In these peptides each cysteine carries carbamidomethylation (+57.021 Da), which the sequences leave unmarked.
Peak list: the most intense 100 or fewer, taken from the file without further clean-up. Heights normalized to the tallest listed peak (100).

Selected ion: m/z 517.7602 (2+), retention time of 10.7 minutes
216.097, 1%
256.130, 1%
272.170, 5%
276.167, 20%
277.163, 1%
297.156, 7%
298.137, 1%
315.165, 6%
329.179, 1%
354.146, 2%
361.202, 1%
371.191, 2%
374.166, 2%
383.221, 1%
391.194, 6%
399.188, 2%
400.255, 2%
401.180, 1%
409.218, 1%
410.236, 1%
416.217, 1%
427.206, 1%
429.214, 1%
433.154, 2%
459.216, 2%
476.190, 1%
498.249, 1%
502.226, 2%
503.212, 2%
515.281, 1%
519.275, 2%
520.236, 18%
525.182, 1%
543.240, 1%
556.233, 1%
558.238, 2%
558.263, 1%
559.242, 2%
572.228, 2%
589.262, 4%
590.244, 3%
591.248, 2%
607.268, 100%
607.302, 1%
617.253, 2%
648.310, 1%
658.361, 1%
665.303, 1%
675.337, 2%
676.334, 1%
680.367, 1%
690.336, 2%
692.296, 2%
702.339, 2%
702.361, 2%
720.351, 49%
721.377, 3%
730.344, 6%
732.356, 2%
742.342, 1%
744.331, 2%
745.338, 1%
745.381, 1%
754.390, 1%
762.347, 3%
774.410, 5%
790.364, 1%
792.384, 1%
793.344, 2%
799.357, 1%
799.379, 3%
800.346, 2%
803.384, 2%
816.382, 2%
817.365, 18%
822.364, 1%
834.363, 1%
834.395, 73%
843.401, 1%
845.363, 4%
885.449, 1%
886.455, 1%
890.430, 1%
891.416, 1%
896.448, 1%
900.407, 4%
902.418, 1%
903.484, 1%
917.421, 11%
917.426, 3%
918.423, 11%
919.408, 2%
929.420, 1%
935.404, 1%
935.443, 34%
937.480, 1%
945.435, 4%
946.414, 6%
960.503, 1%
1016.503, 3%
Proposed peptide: VTNLSEDTR
ID confidence: near certain, 99%
Other possibilities: none in contention
Formula: C41H71N13O18 | Calculated mass: 1033.5040 Da | Explained intensity: 71% | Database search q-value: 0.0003 | Neutral mass: 1033.506 Da
Peak identities: 607.268 y5; 834.395 y7; 720.351 y6; 935.443 y8; 276.167 y2; 817.365 y7-NH3; 520.236 y4; 297.156 b3-H2O; 391.194 y3; 315.165 b3; 589.262 y5-H2O; 917.426 y8-H2O; 590.244 y5-NH3; 702.339 y6-H2O; 503.212 y4-NH3; 374.166 y3-NH3; 502.226 y4-H2O; 816.382 y7-H2O; 591.248 y5-NH3 iso1; 459.216 y8-H2O++; 433.154 int(SEDT); 416.217 int(TNLS); 410.236 b4-H2O; 515.281 b5; 329.179 int(TNL); 298.137 b3-NH3; 216.097 int(TN)

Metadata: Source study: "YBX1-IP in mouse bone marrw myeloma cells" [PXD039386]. Sample source (organism): Mus musculus. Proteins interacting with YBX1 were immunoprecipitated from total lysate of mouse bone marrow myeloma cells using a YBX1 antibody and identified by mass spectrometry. Recorded for this sample: material: bone marrow myeloma cells; treatment: immunoprecipitation with anti-YBX1 antibody; extract: YBX1 immunoprecipitate, in-gel trypsin digest. The proteins underwent trypsin digestion. Measured on Q Exactive HF (CID).